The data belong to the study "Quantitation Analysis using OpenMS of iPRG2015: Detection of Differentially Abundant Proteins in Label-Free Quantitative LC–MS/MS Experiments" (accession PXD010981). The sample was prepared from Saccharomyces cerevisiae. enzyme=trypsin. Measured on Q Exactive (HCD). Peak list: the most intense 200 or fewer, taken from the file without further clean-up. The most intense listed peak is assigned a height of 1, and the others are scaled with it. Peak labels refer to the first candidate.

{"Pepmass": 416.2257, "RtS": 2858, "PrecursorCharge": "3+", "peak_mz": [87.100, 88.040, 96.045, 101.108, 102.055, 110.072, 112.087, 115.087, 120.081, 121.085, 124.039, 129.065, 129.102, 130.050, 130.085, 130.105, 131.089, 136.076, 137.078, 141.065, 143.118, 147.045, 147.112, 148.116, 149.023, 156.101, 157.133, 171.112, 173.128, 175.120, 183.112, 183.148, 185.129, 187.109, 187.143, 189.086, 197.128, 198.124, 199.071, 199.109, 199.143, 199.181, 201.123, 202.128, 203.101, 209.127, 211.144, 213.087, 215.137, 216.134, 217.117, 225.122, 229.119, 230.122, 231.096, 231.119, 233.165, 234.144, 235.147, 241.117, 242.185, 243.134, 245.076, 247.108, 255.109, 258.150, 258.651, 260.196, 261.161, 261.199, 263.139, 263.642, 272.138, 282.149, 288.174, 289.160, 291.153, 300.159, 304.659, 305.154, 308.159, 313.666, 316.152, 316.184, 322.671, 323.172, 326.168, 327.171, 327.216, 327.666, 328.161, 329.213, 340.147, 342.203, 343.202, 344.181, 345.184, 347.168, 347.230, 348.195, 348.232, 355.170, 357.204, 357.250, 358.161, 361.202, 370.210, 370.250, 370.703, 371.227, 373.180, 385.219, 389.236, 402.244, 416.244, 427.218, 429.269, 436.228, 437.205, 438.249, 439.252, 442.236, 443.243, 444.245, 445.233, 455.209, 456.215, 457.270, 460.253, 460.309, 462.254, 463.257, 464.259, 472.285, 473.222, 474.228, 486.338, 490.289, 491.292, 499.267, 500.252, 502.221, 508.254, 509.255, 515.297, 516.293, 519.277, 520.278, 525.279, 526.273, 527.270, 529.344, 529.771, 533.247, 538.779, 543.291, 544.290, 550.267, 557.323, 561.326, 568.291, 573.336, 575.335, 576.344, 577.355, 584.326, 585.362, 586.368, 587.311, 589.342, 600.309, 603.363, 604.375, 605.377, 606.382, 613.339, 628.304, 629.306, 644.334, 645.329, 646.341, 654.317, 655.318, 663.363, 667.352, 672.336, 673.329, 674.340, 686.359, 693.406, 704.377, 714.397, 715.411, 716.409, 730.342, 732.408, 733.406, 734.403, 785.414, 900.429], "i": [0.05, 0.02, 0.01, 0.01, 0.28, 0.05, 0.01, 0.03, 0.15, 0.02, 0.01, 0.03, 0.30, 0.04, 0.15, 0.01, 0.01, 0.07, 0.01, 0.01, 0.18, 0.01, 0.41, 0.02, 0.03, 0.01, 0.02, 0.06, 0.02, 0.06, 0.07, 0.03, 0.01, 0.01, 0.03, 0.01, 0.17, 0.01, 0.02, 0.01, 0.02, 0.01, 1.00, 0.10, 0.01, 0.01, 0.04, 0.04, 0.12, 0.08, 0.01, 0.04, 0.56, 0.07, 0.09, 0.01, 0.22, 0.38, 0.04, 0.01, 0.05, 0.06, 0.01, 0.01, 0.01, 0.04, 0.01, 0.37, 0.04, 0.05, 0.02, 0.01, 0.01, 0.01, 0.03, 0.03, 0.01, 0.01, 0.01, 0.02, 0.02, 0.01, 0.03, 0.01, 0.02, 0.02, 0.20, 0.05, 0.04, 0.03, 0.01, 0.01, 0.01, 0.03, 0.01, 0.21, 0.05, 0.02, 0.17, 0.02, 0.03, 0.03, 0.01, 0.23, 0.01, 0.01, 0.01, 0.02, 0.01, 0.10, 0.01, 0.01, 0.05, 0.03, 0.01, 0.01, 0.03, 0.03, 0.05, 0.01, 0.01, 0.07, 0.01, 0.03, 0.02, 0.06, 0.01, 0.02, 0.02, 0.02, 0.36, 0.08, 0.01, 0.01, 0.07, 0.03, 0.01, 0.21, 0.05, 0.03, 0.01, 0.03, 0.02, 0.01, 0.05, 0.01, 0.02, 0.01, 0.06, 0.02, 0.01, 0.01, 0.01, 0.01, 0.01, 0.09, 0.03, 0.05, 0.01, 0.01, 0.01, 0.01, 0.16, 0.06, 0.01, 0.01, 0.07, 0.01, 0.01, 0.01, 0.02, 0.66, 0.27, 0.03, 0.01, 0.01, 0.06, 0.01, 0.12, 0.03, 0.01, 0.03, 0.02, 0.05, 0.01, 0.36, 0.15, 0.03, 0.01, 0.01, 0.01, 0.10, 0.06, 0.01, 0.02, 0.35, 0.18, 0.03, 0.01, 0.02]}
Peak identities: 147.112 y1 +K, 234.144 y2 +S, 347.230 y3 +L, 462.254 y4 +D, 575.335 y5 +I, 288.174 y5++, 704.377 y6 +E, 538.779 y9++ +RDT, 171.112 b2 +GL, 327.216 b3 +R, 442.236 b4 +D, 543.291 b5 +T, 672.336 b6 +E, 785.414 b7 +I, 900.429 b8 +D, 129.102 y1-H2O, 130.085 y1-NH3, 216.134 y2-H2O, 217.117 y2-NH3, 329.213 y3-H2O, 444.245 y4-H2O, 445.233 y4-NH3, 557.323 y5-H2O, 686.359 y6-H2O, 344.181 y6-NH3++, 529.771 y9-H2O++, 525.279 b5-H2O, 263.139 b5-H2O++, 654.317 b6-H2O, 327.666 b6-H2O++, 328.161 b6-NH3++, 143.118 a2, 515.297 a5, 644.334 a6, 316.152 int. DLS, 340.147 int. EID-H2O, 355.170 int. RDT-H2O, 358.161 int. EID, 373.180 int. RDT, 385.219 int. LRD, 502.221 int. RDTE, 88.040 Imm-D, 101.108 Imm-K, 102.055 Imm-E, 112.087 Imm-R-NH3, 130.105 y1-H2O isotope, 131.089 y1-NH3 isotope, 148.116 y1 isotope, 235.147 y2 isotope, 263.642 b5-H2O++ isotope, 348.232 y3 isotope, 443.243 b4 isotope, 463.257 y4 isotope, 464.259 y4 2nd isotope, 544.290 b5 isotope, 576.344 y5 isotope, 655.318 b6-H2O isotope
First choice: GLRDTEIDLSK - 0.99
Modifications: none | Intensity explained: 35% | Bonds covered: 9 of 10 | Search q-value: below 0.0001 | Source protein: Very-long-chain enoyl-CoA reductase (TSC13, Q99190) | Species: Saccharomyces cerevisiae
Probably mixed in: VELTEIK/2 at m/z 416.24, with 229.119 b2, 260.196 y2, 342.203 b3, 389.236 y3, 490.289 y4, 732.408 y6